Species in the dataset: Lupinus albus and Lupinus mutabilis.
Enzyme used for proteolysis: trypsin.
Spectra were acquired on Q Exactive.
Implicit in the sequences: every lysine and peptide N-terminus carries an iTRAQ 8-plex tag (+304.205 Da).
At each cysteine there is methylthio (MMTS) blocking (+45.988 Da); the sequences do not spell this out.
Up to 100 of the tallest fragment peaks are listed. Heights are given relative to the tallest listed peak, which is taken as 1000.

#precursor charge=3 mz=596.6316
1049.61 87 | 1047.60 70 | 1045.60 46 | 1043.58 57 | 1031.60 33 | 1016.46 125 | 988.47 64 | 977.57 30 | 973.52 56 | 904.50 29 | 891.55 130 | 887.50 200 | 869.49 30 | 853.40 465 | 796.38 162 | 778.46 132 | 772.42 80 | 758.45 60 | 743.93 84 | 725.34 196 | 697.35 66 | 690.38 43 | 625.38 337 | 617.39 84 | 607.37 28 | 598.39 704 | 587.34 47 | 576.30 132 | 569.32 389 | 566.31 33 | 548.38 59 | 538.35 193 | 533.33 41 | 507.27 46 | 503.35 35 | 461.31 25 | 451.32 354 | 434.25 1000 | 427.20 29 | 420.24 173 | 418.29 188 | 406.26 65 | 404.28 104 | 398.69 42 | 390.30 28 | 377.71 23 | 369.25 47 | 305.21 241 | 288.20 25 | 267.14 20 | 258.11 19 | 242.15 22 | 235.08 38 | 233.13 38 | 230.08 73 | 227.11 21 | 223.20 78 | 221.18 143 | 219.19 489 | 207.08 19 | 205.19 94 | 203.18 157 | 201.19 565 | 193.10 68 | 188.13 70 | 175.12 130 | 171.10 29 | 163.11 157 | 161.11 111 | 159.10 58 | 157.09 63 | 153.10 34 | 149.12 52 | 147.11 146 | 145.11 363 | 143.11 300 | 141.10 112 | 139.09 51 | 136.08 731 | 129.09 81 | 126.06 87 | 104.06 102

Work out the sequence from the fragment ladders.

The precursor m/z of 596.6316 at charge 3+ translates to a neutral mass of 1786.873 Da.

Take water plus a proton (19.018) as the start and read the y series from the C-terminus:
y1 451.32: +432.30 = K(+304.21)
y2 538.35: +87.03 = S
y3 625.38: +87.03 = S
y4 772.42: +147.04 = M(+15.99)
Taking the last y ion from MH+ leaves 1015.46 = a gap that this step does not resolve

The b series is read from the N-terminus and starts from a proton (1.007):
b1 420.24: +419.23 = D with the terminal +304.21
b2 507.27: +87.03 = S
b4 725.34: +218.07 = a gap (could be A + M(+15.99), or M + S, in either order)
b5 796.38: +71.04 = A
b6 853.40: +57.02 = G
b7 1016.46: +163.06 = Y

What the steps support is DS{218.07}AGYM[Oxidation]SSK; they leave the rest open.

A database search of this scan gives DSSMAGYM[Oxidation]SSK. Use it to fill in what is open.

218.07: SM, 218.073 by calculation
Peptide mass: 1786.869 Da (calculated).

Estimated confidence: firm
Peak identities: 136.08 Y immonium; 305.21 intact tag; 377.71 y4-H2O²⁺; 420.24 b1; 451.32 y1; 507.27 b2; 538.35 y2; 566.31 a3; 576.30 b3-H2O; 607.37 y3-H2O; 625.38 y3; 697.35 a4; 725.34 b4; 772.42 y4; 796.38 b5; 853.40 b6; 988.47 a7; 1016.46 b7